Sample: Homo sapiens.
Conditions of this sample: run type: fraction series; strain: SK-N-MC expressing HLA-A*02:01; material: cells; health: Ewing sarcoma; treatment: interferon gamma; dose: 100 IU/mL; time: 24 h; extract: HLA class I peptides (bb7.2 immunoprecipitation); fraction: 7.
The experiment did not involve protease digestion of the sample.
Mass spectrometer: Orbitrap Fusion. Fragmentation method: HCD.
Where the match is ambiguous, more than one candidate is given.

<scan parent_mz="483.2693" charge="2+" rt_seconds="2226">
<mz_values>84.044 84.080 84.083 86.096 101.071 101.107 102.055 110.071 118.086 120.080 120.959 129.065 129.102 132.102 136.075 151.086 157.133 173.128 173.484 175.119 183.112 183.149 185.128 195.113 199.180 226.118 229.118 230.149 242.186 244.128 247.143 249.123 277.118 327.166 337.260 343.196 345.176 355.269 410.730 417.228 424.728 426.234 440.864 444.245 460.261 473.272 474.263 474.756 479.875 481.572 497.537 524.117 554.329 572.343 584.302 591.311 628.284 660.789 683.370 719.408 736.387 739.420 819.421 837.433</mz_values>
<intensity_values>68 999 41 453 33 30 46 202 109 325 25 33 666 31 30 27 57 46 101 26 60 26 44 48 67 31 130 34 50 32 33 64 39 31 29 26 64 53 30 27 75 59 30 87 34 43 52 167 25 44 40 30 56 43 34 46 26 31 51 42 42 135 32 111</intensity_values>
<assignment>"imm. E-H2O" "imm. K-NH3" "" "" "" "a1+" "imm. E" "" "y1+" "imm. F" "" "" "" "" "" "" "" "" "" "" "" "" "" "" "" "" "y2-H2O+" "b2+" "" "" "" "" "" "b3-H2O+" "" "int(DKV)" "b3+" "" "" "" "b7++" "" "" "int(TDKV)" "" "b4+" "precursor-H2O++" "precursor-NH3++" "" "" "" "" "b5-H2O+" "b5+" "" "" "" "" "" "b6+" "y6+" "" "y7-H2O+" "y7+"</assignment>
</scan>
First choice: KTDKVFEV - very strong
Chemical formula: C44H72N10O14 | Calculated mass: 964.5229 Da | Share of listed intensity explained: 47% | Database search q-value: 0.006 | Taxon: Homo sapiens